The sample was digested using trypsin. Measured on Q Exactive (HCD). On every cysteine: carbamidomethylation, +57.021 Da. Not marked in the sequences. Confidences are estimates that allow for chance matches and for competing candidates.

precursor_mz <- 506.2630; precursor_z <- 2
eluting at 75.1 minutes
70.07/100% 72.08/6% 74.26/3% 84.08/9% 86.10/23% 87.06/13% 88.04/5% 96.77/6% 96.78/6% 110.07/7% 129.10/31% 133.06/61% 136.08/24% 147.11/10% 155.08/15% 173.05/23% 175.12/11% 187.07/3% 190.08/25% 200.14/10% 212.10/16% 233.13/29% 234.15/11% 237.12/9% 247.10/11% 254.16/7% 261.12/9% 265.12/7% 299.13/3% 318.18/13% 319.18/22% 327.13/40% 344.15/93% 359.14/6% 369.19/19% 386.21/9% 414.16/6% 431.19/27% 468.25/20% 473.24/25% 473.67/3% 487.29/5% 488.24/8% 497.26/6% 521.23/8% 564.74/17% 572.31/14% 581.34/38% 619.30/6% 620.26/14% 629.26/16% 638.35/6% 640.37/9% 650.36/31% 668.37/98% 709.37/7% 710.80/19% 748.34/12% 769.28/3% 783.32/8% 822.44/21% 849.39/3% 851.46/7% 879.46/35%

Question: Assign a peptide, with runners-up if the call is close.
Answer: RPDVISPGGN
Assignment confidence: almost certain

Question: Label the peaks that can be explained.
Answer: {"y1": 133.06, "y2": 190.08, "y3": 247.10, "y4": 344.15, "y5": 431.19, "b2": 254.16, "b3": 369.19, "b4": 468.25, "b5": 581.34, "b6": 668.37, "b8": 822.44, "b9": 879.46, "y2-NH3": 173.05, "y4-NH3": 327.13, "y5-NH3": 414.16, "b6-H2O": 650.36, "a6": 640.37, "a9": 851.46, "parent-H2O++": 497.26, "int PG": 155.08, "int PGG": 212.10, "int SPGG": 299.13, "Imm-P": 70.07, "Imm-V": 72.08, "Imm-L/I": 86.10, "Imm-N": 87.06, "Imm-D": 88.04}

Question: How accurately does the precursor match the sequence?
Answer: We calculate m/z 506.2645, so the error is -3.0 ppm.

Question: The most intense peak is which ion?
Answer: It is Imm-P at m/z 70.07: the immonium ion of proline.